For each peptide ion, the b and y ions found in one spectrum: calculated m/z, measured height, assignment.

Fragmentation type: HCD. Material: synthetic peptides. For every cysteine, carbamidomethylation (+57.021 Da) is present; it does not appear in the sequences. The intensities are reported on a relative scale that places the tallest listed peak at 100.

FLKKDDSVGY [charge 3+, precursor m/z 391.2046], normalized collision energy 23
BEGIN PEAKS
182.081 : 100 <y1>
239.103 : 44 <y2>
261.160 : 29 <b2>
374.205 : 2 <b6^2+>
389.255 : 1 <b3>
417.721 : 4 <b7^2+>
456.227 : 1 <y8^2+>
467.256 : 17 <b8^2+>
495.766 : 97 <b9^2+>
512.769 : 2 <y9^2+>
747.404 : 3 <b6>
834.436 : 4 <b7>
END PEAKS

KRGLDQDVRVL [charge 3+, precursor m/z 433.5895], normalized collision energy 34
BEGIN PEAKS
132.102 : 28 <y1>
228.158 : 6 <b4^2+>
231.170 : 5 <y2>
243.674 : 1 <y4^2+>
285.203 : 2 <b2>
285.672 : 46 <b5^2+>
342.225 : 3 <b3>
349.701 : 4 <b6^2+>
365.216 : 1 <y6^2+>
387.271 : 40 <y3>
407.214 : 15 <b7^2+>
455.309 : 20 <b4>
456.749 : 2 <b8^2+>
486.340 : 100 <y4>
534.799 : 11 <b9^2+>
570.336 : 43 <b5>
584.333 : 6 <b10^2+>
585.833 : 7 <y10^2+>
601.367 : 64 <y5>
698.394 : 3 <b6>
729.425 : 19 <y6>
813.421 : 4 <b7>
844.452 : 3 <y7>
END PEAKS

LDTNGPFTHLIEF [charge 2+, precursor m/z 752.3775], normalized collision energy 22
BEGIN PEAKS
166.086 : 15 <y1>
229.118 : 19 <b2>
295.129 : 48 <y2>
330.166 : 9 <b3>
408.213 : 6 <y3>
444.209 : 9 <b4>
492.233 : 3 <b9^2+>
501.230 : 11 <b5>
502.266 : 1 <y8^2+>
521.297 : 2 <y4>
530.777 : 1 <y9^2+>
548.775 : 18 <b10^2+>
587.798 : 3 <y10^2+>
598.283 : 1 <b6>
605.317 : 22 <b11^2+>
638.322 : 24 <y11^2+>
658.356 : 8 <y5>
669.838 : 100 <b12^2+>
695.836 : 1 <y12^2+>
745.352 : 2 <b7>
759.404 : 6 <y6>
846.399 : 2 <b8>
906.472 : 1 <y7>
983.458 : 5 <b9>
1003.525 : 22 <y8>
1060.546 : 24 <y9>
1096.542 : 19 <b10>
1174.589 : 13 <y10>
1209.626 : 85 <b11>
1275.637 : 9 <y11>
1338.669 : 9 <b12>
1390.664 : 4 <y12>
END PEAKS

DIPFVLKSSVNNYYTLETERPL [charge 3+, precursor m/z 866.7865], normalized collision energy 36
BEGIN PEAKS
132.102 : 15 <y1>
229.118 : 32 <b2>
229.155 : 100 <y2>
326.171 : 16 <b3>
385.256 : 18 <y3>
429.240 : 33 <y7^2+>
473.239 : 10 <b4>
514.298 : 17 <y4>
543.813 : 39 <b10^2+>
572.308 : 15 <b5>
615.346 : 51 <y5>
744.389 : 70 <y6>
813.487 : 16 <b7>
857.473 : 53 <y7>
957.484 : 8 <y16^2+>
958.520 : 90 <y8>
1086.619 : 14 <b10>
1121.584 : 45 <y9>
1185.602 : 10 <b20^2+>
1185.621 : 10 <y20^2+>
1284.647 : 8 <y10>
END PEAKS

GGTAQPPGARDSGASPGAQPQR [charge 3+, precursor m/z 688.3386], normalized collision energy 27
BEGIN PEAKS
216.098 : 6 <b3>
287.135 : 7 <b4>
377.204 : 9 <y7^2+>
400.230 : 2 <y3>
415.194 : 12 <b5>
420.720 : 3 <y8^2+>
512.246 : 1 <b6>
612.292 : 1 <b14^2+>
655.808 : 3 <b15^2+>
727.858 : 1 <y15^2+>
753.400 : 7 <y7>
776.385 : 11 <y16^2+>
824.911 : 100 <y17^2+>
840.432 : 1 <y8>
880.919 : 2 <b20^2+>
888.940 : 7 <y18^2+>
1310.608 : 2 <b15>
END PEAKS

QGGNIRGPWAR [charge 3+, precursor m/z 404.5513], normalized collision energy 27
BEGIN PEAKS
175.119 : 39 <y1>
246.156 : 30 <y2>
265.148 : 15 <y4^2+>
371.709 : 100 <y6^2+>
428.251 : 94 <y7^2+>
432.235 : 48 <y3>
485.272 : 31 <y8^2+>
513.783 : 66 <y9^2+>
529.288 : 19 <y4>
542.294 : 93 <y10^2+>
586.310 : 50 <y5>
END PEAKS

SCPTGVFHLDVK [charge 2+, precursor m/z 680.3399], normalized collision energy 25
BEGIN PEAKS
147.113 : 6 <y1>
246.181 : 19 <y2>
248.070 : 36 <b2>
361.208 : 2 <y3>
474.292 : 4 <y4>
508.282 : 1 <y9^2+>
556.809 : 100 <y10^2+>
611.351 : 4 <y5>
636.824 : 5 <y11^2+>
758.420 : 11 <y6>
857.488 : 3 <y7>
914.509 : 16 <y8>
1015.557 : 8 <y9>
1112.610 : 81 <y10>
1114.499 : 12 <b10>
1213.567 : 5 <b11>
END PEAKS

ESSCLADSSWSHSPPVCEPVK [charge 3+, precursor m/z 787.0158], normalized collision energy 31
BEGIN PEAKS
147.113 : 21 <y1>
217.082 : 15 <b2>
343.234 : 68 <y3>
632.307 : 14 <y5>
711.845 : 12 <y12^2+>
798.877 : 13 <y14^2+>
856.391 : 34 <y15^2+>
891.909 : 69 <y16^2+>
925.481 : 100 <y8>
948.451 : 32 <y17^2+>
1012.513 : 30 <y9>
1028.467 : 9 <y18^2+>
1071.983 : 9 <y19^2+>
1149.572 : 17 <y10>
1236.604 : 10 <y11>
END PEAKS

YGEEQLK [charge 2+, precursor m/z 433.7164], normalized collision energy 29
BEGIN PEAKS
147.113 : 12 <y1>
221.092 : 23 <b2>
260.197 : 12 <y2>
323.674 : 1 <y5^2+>
350.135 : 4 <b3>
352.185 : 1 <y6^2+>
388.255 : 6 <y3>
479.177 : 1 <b4>
517.298 : 15 <y4>
607.236 : 1 <b5>
646.341 : 24 <y5>
703.362 : 100 <y6>
720.320 : 1 <b6>
END PEAKS

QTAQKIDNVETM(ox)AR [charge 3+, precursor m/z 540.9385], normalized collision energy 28
BEGIN PEAKS
175.119 : 6 <y1>
197.099 : 1 <y3^2+>
230.114 : 8 <b2>
246.156 : 6 <y2>
247.623 : 5 <y4^2+>
301.151 : 9 <b3>
312.145 : 1 <y5^2+>
361.679 : 6 <y6^2+>
393.191 : 10 <y3>
429.209 : 2 <b4>
450.233 : 2 <b8^2+>
494.239 : 68 <y4>
499.767 : 1 <b9^2+>
532.756 : 2 <y9^2+>
557.304 : 1 <b5>
564.288 : 1 <b10^2+>
596.803 : 18 <y10^2+>
623.282 : 100 <y5>
660.832 : 5 <y11^2+>
696.351 : 27 <y12^2+>
722.350 : 13 <y6>
746.875 : 11 <y13^2+>
785.415 : 2 <b7>
836.393 : 9 <y7>
899.458 : 2 <b8>
951.420 : 8 <y8>
1064.504 : 4 <y9>
1192.599 : 1 <y10>
END PEAKS

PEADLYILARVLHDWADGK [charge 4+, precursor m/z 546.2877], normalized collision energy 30
BEGIN PEAKS
147.113 : 18 <y1>
204.134 : 100 <y2>
227.103 : 48 <b2>
298.140 : 15 <b3>
390.198 : 18 <y4>
413.167 : 19 <b4>
497.949 : 20 <b13^3+>
498.612 : 18 <y13^3+>
526.251 : 30 <b5>
536.291 : 25 <b14^3+>
552.967 : 20 <y14^3+>
576.278 : 33 <y5>
598.318 : 15 <b15^3+>
621.348 : 28 <b11^2+>
634.331 : 33 <y11^2+>
652.683 : 47 <y17^3+>
660.339 : 90 <b17^3+>
689.314 : 24 <b6>
690.873 : 94 <y12^2+>
747.415 : 60 <y13^2+>
828.946 : 53 <y14^2+>
885.489 : 18 <y15^2+>
943.002 : 19 <y16^2+>
END PEAKS

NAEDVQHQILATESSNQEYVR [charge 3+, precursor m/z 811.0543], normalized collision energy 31
BEGIN PEAKS
175.119 : 30 <y1>
186.087 : 37 <b2>
274.187 : 15 <y2>
315.130 : 15 <b3>
430.157 : 14 <b4>
437.251 : 26 <y3>
448.217 : 3 <y7^2+>
461.704 : 23 <b8^2+>
518.246 : 20 <b9^2+>
529.225 : 4 <b5>
566.293 : 28 <y4>
574.788 : 10 <b10^2+>
610.307 : 5 <b11^2+>
694.352 : 22 <y5>
794.343 : 14 <b7>
808.395 : 32 <y6>
887.940 : 6 <y15^2+>
895.427 : 48 <y7>
922.401 : 41 <b8>
982.459 : 100 <y8>
1035.485 : 55 <b9>
1111.501 : 37 <y9>
1123.538 : 5 <y19^2+>
1148.569 : 25 <b10>
1212.549 : 36 <y10>
1219.607 : 14 <b11>
1283.586 : 38 <y11>
1320.654 : 3 <b12>
1396.670 : 17 <y12>
1509.754 : 5 <y13>
END PEAKS